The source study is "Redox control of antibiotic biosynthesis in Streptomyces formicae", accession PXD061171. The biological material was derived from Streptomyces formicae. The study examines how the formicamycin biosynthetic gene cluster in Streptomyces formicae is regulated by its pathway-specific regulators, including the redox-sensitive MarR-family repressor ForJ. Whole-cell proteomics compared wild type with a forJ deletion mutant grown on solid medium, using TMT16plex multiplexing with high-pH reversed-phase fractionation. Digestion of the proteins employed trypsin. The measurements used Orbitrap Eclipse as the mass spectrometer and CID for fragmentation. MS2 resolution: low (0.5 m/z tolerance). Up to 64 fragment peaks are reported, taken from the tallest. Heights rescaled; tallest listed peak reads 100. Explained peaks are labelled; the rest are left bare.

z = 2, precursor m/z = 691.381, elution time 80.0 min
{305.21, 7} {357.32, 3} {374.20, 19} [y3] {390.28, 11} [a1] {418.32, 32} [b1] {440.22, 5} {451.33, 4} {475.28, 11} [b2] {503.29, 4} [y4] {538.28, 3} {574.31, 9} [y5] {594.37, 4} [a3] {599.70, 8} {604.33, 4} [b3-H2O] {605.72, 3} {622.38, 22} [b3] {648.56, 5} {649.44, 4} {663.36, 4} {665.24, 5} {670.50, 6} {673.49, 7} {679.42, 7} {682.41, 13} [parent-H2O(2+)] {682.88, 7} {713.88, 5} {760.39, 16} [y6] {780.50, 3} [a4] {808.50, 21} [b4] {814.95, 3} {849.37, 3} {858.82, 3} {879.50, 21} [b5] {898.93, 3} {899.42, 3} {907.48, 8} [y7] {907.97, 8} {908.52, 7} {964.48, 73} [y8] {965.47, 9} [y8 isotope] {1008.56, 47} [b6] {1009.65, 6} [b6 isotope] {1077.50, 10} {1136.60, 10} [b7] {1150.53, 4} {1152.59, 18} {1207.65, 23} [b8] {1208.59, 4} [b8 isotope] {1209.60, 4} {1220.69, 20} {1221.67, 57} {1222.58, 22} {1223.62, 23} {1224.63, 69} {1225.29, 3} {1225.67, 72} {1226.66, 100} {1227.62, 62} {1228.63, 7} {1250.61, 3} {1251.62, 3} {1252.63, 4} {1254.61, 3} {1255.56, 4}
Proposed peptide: (+304.21)-LGFWAEQAR
Estimated confidence: 99%
PTMs: a TMTpro tag on the N-terminus | Formula: C58[13C]7H97N15[15N]2O16 | Calculated mass: 1380.7475 Da | Matched intensity: 38% | Bonds covered: 8 of 8 | Order not fixed by the main ion series: none